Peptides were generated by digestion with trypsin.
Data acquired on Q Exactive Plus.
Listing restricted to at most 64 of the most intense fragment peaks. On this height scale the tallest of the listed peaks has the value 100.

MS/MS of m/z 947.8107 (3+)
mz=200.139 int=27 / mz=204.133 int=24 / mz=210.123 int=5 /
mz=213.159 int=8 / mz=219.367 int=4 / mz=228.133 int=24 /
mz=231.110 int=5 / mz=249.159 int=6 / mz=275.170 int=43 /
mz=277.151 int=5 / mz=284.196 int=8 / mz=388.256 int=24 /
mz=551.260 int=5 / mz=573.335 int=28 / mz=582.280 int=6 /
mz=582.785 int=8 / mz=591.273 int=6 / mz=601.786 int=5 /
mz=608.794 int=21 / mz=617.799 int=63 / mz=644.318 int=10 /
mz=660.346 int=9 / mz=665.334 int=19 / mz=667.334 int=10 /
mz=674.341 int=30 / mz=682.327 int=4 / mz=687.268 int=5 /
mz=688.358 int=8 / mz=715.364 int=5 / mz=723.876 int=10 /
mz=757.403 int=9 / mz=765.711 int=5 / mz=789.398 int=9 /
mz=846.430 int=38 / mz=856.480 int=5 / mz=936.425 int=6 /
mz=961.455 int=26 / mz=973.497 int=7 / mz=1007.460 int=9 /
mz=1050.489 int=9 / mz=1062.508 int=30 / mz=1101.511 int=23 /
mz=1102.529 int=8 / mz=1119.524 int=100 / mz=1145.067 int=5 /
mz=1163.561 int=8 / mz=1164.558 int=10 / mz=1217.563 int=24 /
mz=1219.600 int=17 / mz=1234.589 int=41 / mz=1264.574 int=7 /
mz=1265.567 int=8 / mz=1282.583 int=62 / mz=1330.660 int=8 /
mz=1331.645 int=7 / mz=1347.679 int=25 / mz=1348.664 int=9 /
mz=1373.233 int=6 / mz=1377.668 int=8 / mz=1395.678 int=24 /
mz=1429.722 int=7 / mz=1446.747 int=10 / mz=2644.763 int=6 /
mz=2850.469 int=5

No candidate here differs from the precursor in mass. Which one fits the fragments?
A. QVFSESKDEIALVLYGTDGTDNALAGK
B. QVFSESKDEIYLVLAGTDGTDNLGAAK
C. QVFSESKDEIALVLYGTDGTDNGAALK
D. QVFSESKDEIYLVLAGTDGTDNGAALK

QVFSESKDEIALVLYGTDGTDNALAGK (A).

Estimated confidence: secure, 99%
Explained peaks:
m/z 200.139: a2
m/z 204.133: y2
m/z 210.123: b2-H2O
m/z 213.159: LV internal
m/z 228.133: b2
m/z 275.170: y3
m/z 284.196: ALV internal
m/z 388.256: y4
m/z 551.260: y12-H2O²⁺
m/z 573.335: y6
m/z 582.280: b10²⁺
m/z 582.785: b10²⁺ 13C
m/z 591.273: b5
m/z 608.794: b11-H2O²⁺
m/z 617.799: b11²⁺
m/z 665.334: b12-H2O²⁺
m/z 674.341: b12²⁺
m/z 688.358: y7
m/z 715.364: b13-NH3²⁺
m/z 723.876: b13²⁺
m/z 789.398: y8
m/z 846.430: y9
m/z 961.455: y10
m/z 1062.508: y11
m/z 1101.511: y12-H2O
m/z 1119.524: y12
m/z 1163.561: b10
m/z 1164.558: b10 13C
m/z 1217.563: b11-NH3
m/z 1234.589: b11
m/z 1264.574: y13-H2O
m/z 1265.567: y13-NH3
m/z 1282.583: y13
m/z 1330.660: b12-NH3
m/z 1347.679: b12
m/z 1348.664: y26-NH3²⁺
m/z 1377.668: y14-H2O
m/z 1395.678: y14
m/z 1429.722: b13-NH3
m/z 1446.747: b13